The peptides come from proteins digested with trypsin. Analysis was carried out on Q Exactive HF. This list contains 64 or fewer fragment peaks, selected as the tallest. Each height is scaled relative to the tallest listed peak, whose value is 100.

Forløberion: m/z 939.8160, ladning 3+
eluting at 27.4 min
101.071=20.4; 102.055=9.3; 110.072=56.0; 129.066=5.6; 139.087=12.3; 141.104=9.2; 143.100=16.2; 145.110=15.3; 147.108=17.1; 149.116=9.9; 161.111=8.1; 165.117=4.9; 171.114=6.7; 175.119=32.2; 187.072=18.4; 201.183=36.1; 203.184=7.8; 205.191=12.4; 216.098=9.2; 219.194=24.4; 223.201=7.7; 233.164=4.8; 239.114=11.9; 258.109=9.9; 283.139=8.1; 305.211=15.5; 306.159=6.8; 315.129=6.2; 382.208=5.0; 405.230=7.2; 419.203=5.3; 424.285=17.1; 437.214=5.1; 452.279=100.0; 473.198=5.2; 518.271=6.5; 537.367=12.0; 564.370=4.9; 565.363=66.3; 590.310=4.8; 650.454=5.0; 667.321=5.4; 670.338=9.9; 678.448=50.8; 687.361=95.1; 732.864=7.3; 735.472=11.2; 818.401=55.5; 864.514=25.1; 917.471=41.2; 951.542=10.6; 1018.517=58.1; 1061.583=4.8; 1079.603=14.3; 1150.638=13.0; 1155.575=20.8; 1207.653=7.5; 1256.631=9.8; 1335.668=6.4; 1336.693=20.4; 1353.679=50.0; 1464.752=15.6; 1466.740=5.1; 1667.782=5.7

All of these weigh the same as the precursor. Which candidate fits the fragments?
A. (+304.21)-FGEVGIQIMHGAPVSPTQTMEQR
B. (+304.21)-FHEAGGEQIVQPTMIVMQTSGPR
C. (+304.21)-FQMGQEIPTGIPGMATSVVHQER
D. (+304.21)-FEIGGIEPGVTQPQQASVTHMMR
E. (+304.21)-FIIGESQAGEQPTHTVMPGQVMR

Chosen: E ((+304.21)-FIIGESQAGEQPTHTVMPGQVMR). The b and y ion matches total 2 for A, 2 for B, 3 for C, 4 for D and 23 for E.

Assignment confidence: 0.99
What each peak is: 175.119: y1, 306.159: y2, 405.230: y3, 590.310: y5, 687.361: y6, 818.401: y7, 917.471: y8, 1018.517: y9, 1155.575: y10, 1256.631: y11, 1353.679: y12, 1667.782: y15, 452.279: b1, 565.363: b2, 678.448: b3, 735.472: b4, 864.514: b5, 951.542: b6, 1079.603: b7, 1150.638: b8, 1207.653: b9, 1336.693: b10, 1464.752: b11, 670.338: y6-NH3, 1335.668: y12-H2O, 732.864: y13-NH3 2+, 1061.583: b7-H2O, 424.285: a1, 537.367: a2, 650.454: a3, 129.066: AG internal, 171.114: IG internal, 187.072: GE internal, 216.098: SQ internal, 239.114: TH internal, 258.109: EQ internal, 283.139: PGQ internal, 315.129: GEQ internal, 382.208: PGQV internal, 437.214: PTHT internal, 667.321: PTHTVM internal, 101.071: Imm-Q, 102.055: Imm-E, 110.072: Imm-H, 305.211: tag ion